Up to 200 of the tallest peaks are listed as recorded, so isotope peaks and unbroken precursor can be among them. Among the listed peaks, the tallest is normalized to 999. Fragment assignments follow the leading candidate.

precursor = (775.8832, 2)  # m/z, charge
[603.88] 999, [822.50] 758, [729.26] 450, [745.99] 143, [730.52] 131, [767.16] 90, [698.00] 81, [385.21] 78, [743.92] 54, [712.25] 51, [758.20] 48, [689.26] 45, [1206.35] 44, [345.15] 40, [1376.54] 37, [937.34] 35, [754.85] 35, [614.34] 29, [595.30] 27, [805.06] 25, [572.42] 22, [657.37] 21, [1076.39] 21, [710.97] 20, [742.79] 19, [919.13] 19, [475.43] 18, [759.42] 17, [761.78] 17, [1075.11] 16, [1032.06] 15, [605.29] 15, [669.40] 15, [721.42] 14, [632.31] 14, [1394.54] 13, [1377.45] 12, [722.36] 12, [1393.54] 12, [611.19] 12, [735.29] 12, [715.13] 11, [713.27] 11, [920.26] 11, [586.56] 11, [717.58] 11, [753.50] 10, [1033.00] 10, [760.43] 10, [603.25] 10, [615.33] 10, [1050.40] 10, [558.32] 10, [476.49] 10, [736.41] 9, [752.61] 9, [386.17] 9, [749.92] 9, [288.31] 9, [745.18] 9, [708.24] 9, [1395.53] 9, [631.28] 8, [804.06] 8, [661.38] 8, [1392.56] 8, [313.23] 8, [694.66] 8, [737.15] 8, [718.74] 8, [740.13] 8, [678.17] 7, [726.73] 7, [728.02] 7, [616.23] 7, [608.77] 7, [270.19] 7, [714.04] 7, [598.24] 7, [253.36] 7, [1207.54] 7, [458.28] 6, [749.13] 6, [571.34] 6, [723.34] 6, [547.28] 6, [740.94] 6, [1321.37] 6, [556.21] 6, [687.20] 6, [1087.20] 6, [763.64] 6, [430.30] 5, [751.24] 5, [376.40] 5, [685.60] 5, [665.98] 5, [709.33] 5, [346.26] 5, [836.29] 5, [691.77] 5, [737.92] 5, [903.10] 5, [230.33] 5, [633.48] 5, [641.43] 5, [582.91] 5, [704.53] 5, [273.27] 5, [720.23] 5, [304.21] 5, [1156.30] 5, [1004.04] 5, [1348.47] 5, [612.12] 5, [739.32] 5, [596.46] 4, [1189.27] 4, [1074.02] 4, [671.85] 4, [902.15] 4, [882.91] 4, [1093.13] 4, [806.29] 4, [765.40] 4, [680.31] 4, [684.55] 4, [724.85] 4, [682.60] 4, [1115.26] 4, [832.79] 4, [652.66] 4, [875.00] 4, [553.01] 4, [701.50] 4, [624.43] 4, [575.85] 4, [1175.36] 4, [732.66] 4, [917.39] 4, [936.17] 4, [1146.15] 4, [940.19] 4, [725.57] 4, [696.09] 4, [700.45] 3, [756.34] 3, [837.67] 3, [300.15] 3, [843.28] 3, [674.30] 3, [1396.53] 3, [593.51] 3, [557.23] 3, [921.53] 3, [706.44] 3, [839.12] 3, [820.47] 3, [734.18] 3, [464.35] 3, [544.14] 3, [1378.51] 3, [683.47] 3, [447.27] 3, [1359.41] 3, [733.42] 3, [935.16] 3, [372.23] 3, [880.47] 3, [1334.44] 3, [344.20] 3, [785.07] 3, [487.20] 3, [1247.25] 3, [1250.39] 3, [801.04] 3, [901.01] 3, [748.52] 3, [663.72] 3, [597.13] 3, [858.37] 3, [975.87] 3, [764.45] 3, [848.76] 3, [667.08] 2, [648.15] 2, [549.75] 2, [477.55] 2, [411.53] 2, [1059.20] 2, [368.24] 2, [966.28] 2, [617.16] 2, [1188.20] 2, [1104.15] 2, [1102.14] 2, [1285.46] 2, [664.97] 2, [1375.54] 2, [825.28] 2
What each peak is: 345.15 -> b1, 603.88 -> y9 2+, 614.34 -> b3, 615.33 -> b3 iso1, 712.25 -> b4-NH3, 713.27 -> b4-NH3 iso1, 729.26 -> b4, 767.16 -> prec-H2O 2+, 822.50 -> y6, 937.34 -> y7, 1076.39 -> y8-NH3, 1206.35 -> y9, 1207.54 -> y9 iso1, 1376.54 -> b9, 1377.45 -> b9 iso1
Potential peptides:
1) (+229.16)-DIRDPNFC(+57.02)ER (confidence 99%)
PTMs: a TMT 6/10/11-plex tag on the N-terminus and carbamidomethylation on C8 | Precursor mass error: +0.5 ppm | Intensity explained: 60% | Bonds covered: 4 of 9 | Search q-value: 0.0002 | Measured neutral mass: 1549.752 Da | Order not shown by the fragments: I2-R3, P5-E9

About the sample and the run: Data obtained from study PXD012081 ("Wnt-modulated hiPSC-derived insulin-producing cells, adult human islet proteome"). The analysed material came from Homo sapiens. Sample conditions: run type: fraction series; material: hiPSC-derived pancreatic endocrine cells and adult pancreatic islets (mixed in TMT pool); extract: basic pH reversed-phase peptide fraction. Proteins were cut into peptides with trypsin. Mass spectrometer: Orbitrap Fusion. Fragmentation method: CID. Fragment tolerance: 0.5 m/z.